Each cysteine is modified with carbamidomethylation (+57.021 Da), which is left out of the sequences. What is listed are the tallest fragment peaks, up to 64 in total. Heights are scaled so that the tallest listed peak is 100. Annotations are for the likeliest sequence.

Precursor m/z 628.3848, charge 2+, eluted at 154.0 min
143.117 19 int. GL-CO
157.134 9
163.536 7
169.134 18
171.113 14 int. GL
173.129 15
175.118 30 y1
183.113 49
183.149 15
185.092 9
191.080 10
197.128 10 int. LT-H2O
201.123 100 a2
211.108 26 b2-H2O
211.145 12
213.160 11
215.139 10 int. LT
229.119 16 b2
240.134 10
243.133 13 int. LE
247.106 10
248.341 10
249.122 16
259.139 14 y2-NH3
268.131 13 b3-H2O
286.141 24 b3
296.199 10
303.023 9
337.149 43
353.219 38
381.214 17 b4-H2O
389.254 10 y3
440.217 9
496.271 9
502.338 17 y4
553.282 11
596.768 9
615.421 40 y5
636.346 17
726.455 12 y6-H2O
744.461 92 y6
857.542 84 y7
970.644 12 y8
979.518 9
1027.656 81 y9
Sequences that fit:
* EVGLLEILLTR - 0.99
Modifications: none
Calculated monoisotopic mass: 1254.7547 Da
Mass error: +0.2 ppm
Explained intensity: 64%
Protein's organism: Cupriavidus metallidurans
Precursor neutral mass: 1254.755 Da
Residues whose order the peaks leave open: E1-V2, L9-T10

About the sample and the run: Source organism: Cupriavidus metallidurans CH34. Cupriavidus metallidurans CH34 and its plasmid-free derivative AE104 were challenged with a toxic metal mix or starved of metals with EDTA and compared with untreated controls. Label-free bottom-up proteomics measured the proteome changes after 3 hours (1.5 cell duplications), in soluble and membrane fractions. Recorded for this sample: medium: Tris-buffered mineral salt medium with sodium gluconate. The peptides come from proteins digested with trypsin. Spectra were acquired by HCD fragmentation; the instrument was Orbitrap Exploris 480.